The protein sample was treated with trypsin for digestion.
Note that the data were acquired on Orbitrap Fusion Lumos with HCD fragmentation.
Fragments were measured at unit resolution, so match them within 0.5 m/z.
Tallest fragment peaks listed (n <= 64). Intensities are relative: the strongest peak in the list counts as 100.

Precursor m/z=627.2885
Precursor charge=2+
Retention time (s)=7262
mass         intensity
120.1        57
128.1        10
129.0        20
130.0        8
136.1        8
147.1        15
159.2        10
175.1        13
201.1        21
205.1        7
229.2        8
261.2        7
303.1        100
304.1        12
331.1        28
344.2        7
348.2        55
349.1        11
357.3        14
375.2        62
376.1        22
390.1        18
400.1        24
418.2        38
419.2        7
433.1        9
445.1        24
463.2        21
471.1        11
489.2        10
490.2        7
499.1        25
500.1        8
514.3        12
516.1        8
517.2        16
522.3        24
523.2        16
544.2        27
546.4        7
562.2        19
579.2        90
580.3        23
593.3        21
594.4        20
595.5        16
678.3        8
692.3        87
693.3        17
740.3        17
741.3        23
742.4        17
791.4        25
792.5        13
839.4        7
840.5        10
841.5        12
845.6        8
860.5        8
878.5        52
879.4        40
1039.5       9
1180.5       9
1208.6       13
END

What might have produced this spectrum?
1. C[Nethylmaleimide]FSVLGFC[Nethylmaleimide]K | 99%

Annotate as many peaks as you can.
* 147.1 = y1
* 375.2 = y2
* 522.3 = y3
* 579.2 = y4
* 692.3 = y5
* 791.4 = y6
* 878.5 = y7
* 376.1 = b2
* 463.2 = b3
* 562.2 = b4
* 129.0 = y1-H2O
* 357.3 = y2-H2O
* 860.5 = y7-H2O
* 445.1 = b3-H2O
* 544.2 = b4-H2O
* 201.1 = a1
* 348.2 = a2
* 120.1 = imm. F
* 580.3 = y4 isotope
* 693.3 = y5 isotope
* 792.5 = y6 isotope

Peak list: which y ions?
y1, y2, y3, y4, y5, y6 and y7.

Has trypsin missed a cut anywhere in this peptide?
No missed sites.

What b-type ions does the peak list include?
b2, b3 and b4.

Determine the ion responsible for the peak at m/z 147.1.
The peak at m/z 147.1 belongs to y1, i.e. the last residue (K), charge 1+.